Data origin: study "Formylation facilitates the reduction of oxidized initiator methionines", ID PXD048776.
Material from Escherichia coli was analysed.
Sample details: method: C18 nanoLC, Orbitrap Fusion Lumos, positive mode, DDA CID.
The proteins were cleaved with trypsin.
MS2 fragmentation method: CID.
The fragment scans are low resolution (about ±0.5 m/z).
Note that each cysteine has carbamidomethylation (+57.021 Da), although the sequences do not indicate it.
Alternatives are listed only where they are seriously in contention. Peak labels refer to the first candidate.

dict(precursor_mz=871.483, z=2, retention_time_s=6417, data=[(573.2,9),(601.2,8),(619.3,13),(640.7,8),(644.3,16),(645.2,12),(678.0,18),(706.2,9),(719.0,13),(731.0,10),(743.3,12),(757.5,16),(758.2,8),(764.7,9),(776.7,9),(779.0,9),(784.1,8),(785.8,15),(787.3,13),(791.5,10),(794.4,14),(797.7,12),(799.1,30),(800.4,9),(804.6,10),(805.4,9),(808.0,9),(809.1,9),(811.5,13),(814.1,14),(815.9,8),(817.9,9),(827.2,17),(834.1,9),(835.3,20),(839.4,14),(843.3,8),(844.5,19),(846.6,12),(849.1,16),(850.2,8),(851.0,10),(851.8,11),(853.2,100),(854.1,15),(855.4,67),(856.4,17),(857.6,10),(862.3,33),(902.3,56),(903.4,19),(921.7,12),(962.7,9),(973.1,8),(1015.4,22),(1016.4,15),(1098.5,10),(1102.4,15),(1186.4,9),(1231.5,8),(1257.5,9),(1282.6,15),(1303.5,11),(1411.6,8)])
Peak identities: 573.2 is y5, 644.3 is y6, 757.5 is y7, 1015.4 is y9, 1102.4 is y10, 1231.5 is y11, 1098.5 is b11, 1282.6 is b13, 1411.6 is b14, 862.3 is precursor-H2O^2, 1016.4 is y9 M+1
Peptide candidates:
1. VAAVVAESEEIALEALK: strong
Molecular formula: C77H132N18O27 | Theoretical neutral mass: 1740.9509 Da | Bond coverage: 8 of 16 | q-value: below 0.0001 | Order taken from the database: V1-A6, A15-K17